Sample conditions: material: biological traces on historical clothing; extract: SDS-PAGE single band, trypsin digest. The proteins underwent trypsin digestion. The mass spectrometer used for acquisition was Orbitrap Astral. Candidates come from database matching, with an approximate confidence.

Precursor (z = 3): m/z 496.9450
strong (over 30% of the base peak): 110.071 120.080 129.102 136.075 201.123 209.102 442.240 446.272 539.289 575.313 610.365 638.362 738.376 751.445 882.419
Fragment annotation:
- y4, 446.272
- y5, 575.313
- y6, 738.376
- b4, 442.240
- b5, 539.289
- b6, 638.362
- b7, 751.445
- a6, 610.365
- imm(Y), 136.075
First choice: RGVEPVLYEGLTR (0.99)
PTMs: none
Theoretical neutral mass: 1487.8096 Da
Intensity explained: 69%
Bond coverage: 6 of 12
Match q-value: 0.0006
Measured neutral mass: 1487.813 Da
Residues the ladder does not order: R1-E4, G10-R13